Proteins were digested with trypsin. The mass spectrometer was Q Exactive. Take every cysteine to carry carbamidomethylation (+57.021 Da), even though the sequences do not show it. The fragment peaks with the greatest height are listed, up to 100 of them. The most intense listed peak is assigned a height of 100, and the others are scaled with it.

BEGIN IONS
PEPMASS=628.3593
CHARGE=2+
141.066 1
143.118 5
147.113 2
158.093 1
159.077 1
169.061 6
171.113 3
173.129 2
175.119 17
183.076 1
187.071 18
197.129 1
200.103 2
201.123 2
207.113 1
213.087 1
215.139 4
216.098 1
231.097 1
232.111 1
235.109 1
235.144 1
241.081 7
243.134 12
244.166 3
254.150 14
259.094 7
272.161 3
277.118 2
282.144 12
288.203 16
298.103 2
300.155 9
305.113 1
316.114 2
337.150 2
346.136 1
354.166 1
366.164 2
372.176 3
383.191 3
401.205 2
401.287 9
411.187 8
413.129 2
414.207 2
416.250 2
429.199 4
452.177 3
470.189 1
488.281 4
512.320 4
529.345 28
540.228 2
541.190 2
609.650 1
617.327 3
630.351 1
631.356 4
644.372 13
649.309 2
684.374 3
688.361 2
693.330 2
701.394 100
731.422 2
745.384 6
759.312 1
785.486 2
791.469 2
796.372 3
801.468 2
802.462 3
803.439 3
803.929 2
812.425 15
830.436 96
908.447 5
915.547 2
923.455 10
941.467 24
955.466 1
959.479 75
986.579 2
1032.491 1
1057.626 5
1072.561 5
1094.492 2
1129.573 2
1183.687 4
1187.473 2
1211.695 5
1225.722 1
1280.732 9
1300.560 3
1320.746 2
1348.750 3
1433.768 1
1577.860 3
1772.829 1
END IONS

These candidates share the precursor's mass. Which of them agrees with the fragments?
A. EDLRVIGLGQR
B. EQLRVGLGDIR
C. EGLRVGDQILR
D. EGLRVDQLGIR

EGLRVGDQILR, labeled C. Compare the matched b and y ions: 1 for A, 3 for B, 8 for C and 5 for D.

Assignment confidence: 0.99
Explained peaks: y1-NH3 158.093 | a2 159.077 | b2-H2O 169.061 | y1 175.119 | b2 187.071 | a3 272.161 | b3-H2O 282.144 | y2 288.203 | b3 300.155 | y3 401.287 | y4-NH3 512.320 | y4 529.345 | y5 644.372 | y6-NH3 684.374 | y6 701.394